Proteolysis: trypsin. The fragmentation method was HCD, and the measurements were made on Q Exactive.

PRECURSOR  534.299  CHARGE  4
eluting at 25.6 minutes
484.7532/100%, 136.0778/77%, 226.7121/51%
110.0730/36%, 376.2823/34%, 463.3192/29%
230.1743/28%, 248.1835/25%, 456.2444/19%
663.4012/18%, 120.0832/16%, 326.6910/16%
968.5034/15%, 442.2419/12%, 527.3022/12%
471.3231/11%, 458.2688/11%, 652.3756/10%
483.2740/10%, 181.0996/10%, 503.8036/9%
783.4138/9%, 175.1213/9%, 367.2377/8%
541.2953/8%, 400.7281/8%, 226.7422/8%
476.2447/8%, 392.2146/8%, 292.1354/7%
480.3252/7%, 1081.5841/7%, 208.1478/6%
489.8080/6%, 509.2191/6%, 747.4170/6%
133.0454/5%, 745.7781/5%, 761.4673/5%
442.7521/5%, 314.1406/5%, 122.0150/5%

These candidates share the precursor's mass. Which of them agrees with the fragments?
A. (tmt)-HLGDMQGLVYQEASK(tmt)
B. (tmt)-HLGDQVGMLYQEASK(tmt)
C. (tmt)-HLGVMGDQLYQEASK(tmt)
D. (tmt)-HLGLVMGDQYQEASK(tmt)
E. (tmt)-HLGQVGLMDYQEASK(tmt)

Choice A ((tmt)-HLGDMQGLVYQEASK(tmt)).

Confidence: confident, 99%
Ions assigned:
- 110.0730: imm(H)
- 136.0778: imm(Y)
- 230.1743: whole tag
- 292.1354: internal-YQ
- 326.6910: b4^2
- 367.2377: b1
- 376.2823: y1
- 392.2146: b5^2
- 456.2444: b6^2
- 463.3192: y2
- 476.2447: b7-NH3^2
- 480.3252: b2
- 484.7532: b7^2
- 527.3022: y7^2
- 541.2953: b8^2
- 652.3756: b4
- 663.4012: y4
- 783.4138: b5
- 968.5034: b7
- 1081.5841: b8